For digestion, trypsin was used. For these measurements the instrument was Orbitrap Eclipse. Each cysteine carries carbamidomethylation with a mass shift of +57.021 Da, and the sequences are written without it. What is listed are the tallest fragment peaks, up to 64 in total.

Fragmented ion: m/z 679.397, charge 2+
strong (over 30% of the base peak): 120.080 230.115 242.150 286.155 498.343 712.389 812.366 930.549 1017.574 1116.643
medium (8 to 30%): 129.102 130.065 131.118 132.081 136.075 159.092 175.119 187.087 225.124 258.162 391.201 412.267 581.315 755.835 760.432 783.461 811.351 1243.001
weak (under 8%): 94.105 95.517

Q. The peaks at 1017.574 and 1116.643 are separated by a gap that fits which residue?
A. Delta = 99.069; match: valine (V) (residue mass 99.068).

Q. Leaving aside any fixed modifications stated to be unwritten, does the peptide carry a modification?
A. None.

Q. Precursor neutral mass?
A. A neutral mass of 1356.779 Da follows from (m/z − 1.00728) × 2.

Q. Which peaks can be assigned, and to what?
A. 175.119 y1 +R | 498.343 y4 +PLL | 760.432 y6 +FD | 930.549 y8 +GL | 1017.574 y9 +S | 1116.643 y10 +V | 242.150 b2 +LQ | 225.124 b2-NH3 | 120.080 immonium F

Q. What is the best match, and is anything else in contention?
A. LQVSGLFDPLLR, very high, 99%